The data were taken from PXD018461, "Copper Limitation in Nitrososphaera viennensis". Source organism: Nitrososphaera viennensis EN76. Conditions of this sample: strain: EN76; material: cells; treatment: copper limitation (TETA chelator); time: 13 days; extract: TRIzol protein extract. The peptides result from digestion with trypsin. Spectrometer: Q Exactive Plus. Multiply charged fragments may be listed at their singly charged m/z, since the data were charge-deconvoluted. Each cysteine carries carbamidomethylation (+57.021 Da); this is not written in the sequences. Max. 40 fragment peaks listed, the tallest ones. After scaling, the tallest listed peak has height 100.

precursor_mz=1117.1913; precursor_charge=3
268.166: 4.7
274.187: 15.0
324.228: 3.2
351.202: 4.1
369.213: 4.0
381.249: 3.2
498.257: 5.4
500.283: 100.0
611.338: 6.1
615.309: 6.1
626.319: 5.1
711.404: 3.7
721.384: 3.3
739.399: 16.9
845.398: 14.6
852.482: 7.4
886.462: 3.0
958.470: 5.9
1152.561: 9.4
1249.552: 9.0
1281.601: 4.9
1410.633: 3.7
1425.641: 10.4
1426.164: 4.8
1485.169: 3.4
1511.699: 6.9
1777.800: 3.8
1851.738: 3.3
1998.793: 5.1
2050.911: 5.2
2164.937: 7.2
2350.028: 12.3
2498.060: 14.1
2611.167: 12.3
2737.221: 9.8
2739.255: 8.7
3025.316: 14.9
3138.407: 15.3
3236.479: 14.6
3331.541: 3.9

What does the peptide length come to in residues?
A total of 30 residues.

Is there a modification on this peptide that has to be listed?
Nope.

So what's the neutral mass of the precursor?
3348.552 Da, the result of (m/z minus 1.00728) times 3.

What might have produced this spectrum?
{"IPLGTEGAIFWNTGDEHTEEGHITEDPEVR": "99%"}

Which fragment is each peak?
[(500.28, "y(4)"), (739.40, "b(8)"), (274.19, "y(2)"), (845.40, "y(7)"), (3236.48, "y(29)"), (2498.06, "y(21)"), (2611.17, "y(22)"), (1425.64, "b(26)++"), (1152.56, "y(10)"), (1249.55, "y(21)++"), (2739.26, "y(24)"), (852.48, "b(9)"), (2164.94, "y(19)"), (1511.70, "y(13)"), (611.34, "b(6)"), (615.31, "y(5)"), (498.26, "int(PLGTE)"), (2050.91, "y(18)"), (1281.60, "y(11)"), (268.17, "int(PLG)"), (369.21, "int(PLGT)"), (1777.80, "y(15)"), (1410.63, "y(12)"), (711.40, "a(8)"), (1485.17, "y(26)++"), (721.38, "b(8)-H2O"), (324.23, "b(3)"), (381.25, "b(4)")]